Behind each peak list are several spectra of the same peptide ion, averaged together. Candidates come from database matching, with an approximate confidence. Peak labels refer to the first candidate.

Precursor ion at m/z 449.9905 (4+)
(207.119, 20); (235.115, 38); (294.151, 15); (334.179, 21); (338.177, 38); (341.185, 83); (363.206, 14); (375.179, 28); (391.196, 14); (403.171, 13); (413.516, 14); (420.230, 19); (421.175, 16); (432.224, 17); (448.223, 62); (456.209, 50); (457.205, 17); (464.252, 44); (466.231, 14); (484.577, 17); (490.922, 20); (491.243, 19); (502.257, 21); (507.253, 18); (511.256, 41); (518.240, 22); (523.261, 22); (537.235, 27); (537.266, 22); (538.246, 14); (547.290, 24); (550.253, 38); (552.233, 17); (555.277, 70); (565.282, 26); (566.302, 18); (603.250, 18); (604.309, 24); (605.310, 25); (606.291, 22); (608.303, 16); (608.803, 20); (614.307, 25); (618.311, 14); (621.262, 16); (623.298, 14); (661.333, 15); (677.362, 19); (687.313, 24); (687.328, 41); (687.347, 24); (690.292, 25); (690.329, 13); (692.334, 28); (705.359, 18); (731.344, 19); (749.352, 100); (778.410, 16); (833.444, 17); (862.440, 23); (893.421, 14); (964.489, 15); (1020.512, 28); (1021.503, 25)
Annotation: 341.185 y3 | 456.209 y4 | 555.277 y5 | 692.334 y6 | 749.352 y7 | 375.179 y7^2 | 862.440 y8 | 1020.512 y10 | 490.922 y14^3 | 523.261 y15^3 | 464.252 b4 | 537.266 y5-H2O | 538.246 y5-NH3 | 731.344 y7-H2O | 608.803 y12-H2O^2 | 294.151 GHV internal | 334.179 PHV internal | 363.206 KPH internal | 457.205 y4 M+1 | 1021.503 y10 M+1
Likeliest peptide: TKPHVN(deam)VGTLGHVDHGK 99%
Molecular formula: C78H125N25O24
Calculated monoisotopic mass: 1795.9329 Da
Share of listed intensity explained: 41%
Bond coverage: 10 of 16
Residues the ladder does not order: T1-K2, V5-V7, G8-T9, H15-K17

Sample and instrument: The sample derives from Zea mays. Fragmentation was done with CID.